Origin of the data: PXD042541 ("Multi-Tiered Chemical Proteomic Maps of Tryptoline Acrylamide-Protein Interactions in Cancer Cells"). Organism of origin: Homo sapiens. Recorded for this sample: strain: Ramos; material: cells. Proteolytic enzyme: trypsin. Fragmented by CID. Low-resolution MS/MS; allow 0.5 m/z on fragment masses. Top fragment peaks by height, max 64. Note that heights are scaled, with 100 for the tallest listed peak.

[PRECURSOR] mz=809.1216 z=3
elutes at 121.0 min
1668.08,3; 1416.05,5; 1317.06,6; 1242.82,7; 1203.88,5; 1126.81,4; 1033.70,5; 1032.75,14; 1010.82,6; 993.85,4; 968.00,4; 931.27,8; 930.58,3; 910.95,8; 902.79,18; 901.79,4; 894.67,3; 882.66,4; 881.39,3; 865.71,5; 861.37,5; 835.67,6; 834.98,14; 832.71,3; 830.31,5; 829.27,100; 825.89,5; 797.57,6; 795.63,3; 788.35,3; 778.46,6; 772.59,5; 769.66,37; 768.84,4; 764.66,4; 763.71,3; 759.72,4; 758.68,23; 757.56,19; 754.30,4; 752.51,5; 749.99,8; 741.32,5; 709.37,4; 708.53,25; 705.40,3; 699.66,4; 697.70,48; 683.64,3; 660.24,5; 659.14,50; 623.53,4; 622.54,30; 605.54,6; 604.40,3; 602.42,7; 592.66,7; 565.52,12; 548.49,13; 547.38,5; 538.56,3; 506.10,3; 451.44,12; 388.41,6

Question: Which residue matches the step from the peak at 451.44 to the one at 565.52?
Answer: Observed 114.08, residue mass 114.04, matched to asparagine (N).

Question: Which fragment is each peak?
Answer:
ion	m/z
y1 +K[+304.2071]	451.44
y2 +N	565.52
y3 +G	622.54
y4 +F	769.66
y5 +I	882.66
y6 +Q	1010.82
y6²⁺	506.10
y11²⁺	797.57
b5	832.71
b8 +NEQ	1203.88
b8²⁺	602.42
b9²⁺ +I	659.14
b10 +V	1416.05
b10²⁺	708.53
b11²⁺ +Q	772.59
b12²⁺ +I	829.27
b13²⁺ +F	902.79
y2-NH3	548.49
y3-H2O	604.40
y3-NH3	605.54
y4-NH3	752.51
y5-NH3	865.71
b14²⁺ or y14-H2O²⁺	931.27
y3 iso1	623.53

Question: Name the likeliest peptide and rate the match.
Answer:
- [+304.2071]-LEVGENEQIVQIFGNK[+304.2071] (confidence 99%)

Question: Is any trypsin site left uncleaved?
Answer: None.

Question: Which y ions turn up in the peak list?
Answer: y1, y2, y3, y4, y5, y6 and y11.

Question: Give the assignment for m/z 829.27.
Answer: The peak at m/z 829.27 belongs to b12²⁺, i.e. the first 12 residues (LEVGENEQIVQI), charge 2+.